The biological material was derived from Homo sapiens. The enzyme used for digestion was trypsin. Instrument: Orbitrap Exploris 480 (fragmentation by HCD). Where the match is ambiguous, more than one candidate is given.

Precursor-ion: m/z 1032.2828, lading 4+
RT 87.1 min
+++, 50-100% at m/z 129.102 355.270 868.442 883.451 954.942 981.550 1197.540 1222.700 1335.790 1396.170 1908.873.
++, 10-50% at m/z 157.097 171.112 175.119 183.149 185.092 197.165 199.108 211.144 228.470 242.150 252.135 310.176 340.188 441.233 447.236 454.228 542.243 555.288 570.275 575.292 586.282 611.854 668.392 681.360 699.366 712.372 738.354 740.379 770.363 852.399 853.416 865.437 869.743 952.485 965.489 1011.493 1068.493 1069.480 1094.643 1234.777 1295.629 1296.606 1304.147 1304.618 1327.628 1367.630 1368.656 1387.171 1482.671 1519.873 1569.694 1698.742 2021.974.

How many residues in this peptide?
It has 37 residues.

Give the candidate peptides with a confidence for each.
1) KIIPTLEEGLQLPSPTATSQLPLESDAVECLNYQHYK, 99%

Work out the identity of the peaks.
| m/z | ion |
|---|---|
| 129.102 | y1-18 |
| 157.097 | internal-PS-28 |
| 171.112 | internal-GL |
| 183.149 | internal-IP-28 |
| 185.092 | internal-PS |
| 199.108 | internal-PT |
| 211.144 | internal-IP |
| 242.150 | internal-LQ |
| 310.176 | y2 |
| 340.188 | internal-PLE |
| 355.270 | b3 |
| 441.233 | internal-PTLE |
| 447.236 | y3 |
| 454.228 | internal-PSPTA |
| 542.243 | internal-PLESD |
| 570.275 | internal-PTLEE |
| 575.292 | y4 |
| 586.282 | internal-PTATSQ |
| 611.854 | b11(2+) |
| 668.392 | b12(2+) |
| 738.354 | y5 |
| 852.399 | y6 |
| 869.743 | y23(3+) |
| 954.942 | y16(2+) |
| 965.489 | y7 |
| 981.550 | b9 |
| 1011.493 | y17(2+) |
| 1068.493 | y8 |
| 1094.643 | b10 |
| 1197.540 | y9 |
| 1222.700 | b11 |
| 1295.629 | y35(3+) |
| 1296.606 | y10 |
| 1335.790 | b12 |
| 1367.630 | y11 |
| 1387.171 | y25-18(2+) |
| 1396.170 | y25(2+) |
| 1482.671 | y12 |
| 1519.873 | b14 |
| 1569.694 | y13 |
| 1698.742 | y14 |
| 1908.873 | y16 |
| 2021.974 | y17 |

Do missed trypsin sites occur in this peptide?
The count is 1, after K1.

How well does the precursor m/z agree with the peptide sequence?
The theoretical value, m/z 1032.2818, yields a relative error of +1.0 ppm.

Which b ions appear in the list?
b3, b9, b10, b11, b12 and b14.

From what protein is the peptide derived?
Heterogeneous nuclear ribonucleoprotein K (HNRNPK, P61978), residues 103 to 139.